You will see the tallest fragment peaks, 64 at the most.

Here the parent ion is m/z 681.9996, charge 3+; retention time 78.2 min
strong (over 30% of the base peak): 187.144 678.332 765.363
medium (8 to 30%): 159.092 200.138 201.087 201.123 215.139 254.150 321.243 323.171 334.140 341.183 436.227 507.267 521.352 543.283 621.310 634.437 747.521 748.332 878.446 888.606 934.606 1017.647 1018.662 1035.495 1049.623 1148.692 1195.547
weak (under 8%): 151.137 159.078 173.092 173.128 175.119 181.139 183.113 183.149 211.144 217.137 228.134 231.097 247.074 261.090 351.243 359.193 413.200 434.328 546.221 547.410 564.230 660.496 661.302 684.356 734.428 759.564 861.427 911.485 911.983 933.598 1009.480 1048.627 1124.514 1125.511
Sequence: GTLSITEFADMLSGNAGGFR
Probability: 0.99
Other possibilities: none
Source protein: Plectin (PLEC, Q15149)
Location: 4362-4381
Species: Homo sapiens
Marked peaks: 159.078 is b2, 173.128 is internal LS-CO, 175.119 is y1, 183.113 is internal LS-H2O, 187.144 is internal TL-CO, 201.123 is internal LS, 215.139 is internal TL, 231.097 is internal TE, 247.074 is internal DM, 254.150 is b3-H2O, 334.140 is internal FAD, 341.183 is b4-H2O, 359.193 is b4, 436.227 is y4, 507.267 is y5, 621.310 is y6, 661.302 is y7-NH3, 678.332 is y7, 684.356 is b7-H2O, 748.332 is y8-NH3, 765.363 is y8, 861.427 is y9-NH3, 878.446 is y9, 1009.480 is y10, 1035.495 is b10, 1124.514 is y11, 1125.511 is y11 isotope, 1195.547 is y12

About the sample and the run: The sample material stems from Homo sapiens. Recorded for this sample: strain: HCA2-hTert; material: primary fibroblasts; genotype: ATG5 knockout; treatment: heavy SILAC labeling (13C6 Arg, 13C6 Lys); time: 4 days of labeling; medium: SILAC MEM with 15% dialyzed FBS; setting: confluent quiescent culture; fraction: 7. Fragmentation by HCD.